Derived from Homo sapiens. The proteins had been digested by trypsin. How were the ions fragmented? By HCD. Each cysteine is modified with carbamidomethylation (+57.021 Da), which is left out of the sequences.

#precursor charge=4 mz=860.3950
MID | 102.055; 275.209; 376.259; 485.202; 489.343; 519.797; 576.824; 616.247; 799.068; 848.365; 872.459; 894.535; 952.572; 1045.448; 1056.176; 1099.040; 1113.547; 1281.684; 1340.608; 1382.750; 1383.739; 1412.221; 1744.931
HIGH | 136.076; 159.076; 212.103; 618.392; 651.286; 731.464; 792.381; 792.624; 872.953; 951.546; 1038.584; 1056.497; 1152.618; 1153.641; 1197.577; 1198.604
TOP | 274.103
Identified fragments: {"y2 +KK": 275.209, "y3 +T": 376.259, "y4 +I": 489.343, "y5 +E": 618.392, "y6 +L": 731.464, "y7 +Y": 894.535, "y8 +G": 951.546, "y9 +S": 1038.584, "y9^2+": 519.797, "y10 +N": 1152.618, "y10^2+": 576.824, "y11 +E": 1281.684, "y12 +T": 1382.750, "y15^2+ +PYT": 872.459, "y20^2+": 1197.577, "b2 +TG": 159.076, "b3 +D": 274.103, "b5 +PN": 485.202, "b6 +M": 616.247, "b11": 1045.448, "b16^2+": 848.365, "internal PN": 212.103, "imm. E": 102.055, "imm. Y": 136.076, "y15^2+ iso1": 872.953}
Match: TGDPNMGDSAVPTHWEPYTTENSGYLEITKK, probability 99%
PTMs: none | Mass error: -6.2 ppm | Bonds covered: 17 of 30 | Organism: Homo sapiens | Order not shown by the fragments: T1-G2, P4-N5, G7-V11, P12-E16, P17-T19